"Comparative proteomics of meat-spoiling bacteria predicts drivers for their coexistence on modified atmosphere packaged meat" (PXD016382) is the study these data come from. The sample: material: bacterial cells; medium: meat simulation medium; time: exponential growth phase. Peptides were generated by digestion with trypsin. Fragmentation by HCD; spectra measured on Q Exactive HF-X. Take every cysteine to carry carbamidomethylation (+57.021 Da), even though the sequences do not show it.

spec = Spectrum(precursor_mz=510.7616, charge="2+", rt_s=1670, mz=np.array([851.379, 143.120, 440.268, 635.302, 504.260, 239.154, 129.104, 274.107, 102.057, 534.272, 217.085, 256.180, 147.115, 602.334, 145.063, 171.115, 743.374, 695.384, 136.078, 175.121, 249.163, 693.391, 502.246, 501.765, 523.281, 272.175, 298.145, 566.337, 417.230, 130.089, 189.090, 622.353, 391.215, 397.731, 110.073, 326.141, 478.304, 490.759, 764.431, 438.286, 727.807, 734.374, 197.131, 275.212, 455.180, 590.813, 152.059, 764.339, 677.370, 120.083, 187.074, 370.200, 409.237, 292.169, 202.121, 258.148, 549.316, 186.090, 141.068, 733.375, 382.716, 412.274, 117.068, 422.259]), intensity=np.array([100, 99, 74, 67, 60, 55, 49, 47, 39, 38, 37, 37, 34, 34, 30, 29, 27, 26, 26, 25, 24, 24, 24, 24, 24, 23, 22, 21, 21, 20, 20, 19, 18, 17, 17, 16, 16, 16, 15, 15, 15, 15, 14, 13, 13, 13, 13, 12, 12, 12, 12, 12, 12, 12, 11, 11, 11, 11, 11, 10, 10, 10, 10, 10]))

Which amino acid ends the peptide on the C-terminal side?
Lysine (K)

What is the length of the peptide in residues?
Residues: 8.

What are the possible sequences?
[Gln->pyro-Glu]-QDVEQYKK
Est. probability: 99%
Alternative assignments: none found

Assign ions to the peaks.
y1-H2O 129.104
imm(E) 102.057
y1 147.115
y5 695.384
imm(Y) 136.078
p-NH3^2 502.246
a3 298.145
y4 566.337
y1-NH3 130.089
y6^2 397.731
b3 326.141
y2 275.212
b4 455.180
y5-H2O 677.370
y4-NH3 549.316
Another precursor seems to contribute: GISEMSGGQR, charge 2, m/z 511.25; its peaks: b2 171.115, y1 175.121, b3 258.148, y4 417.230, y5 504.260, y6 635.302, y8 851.379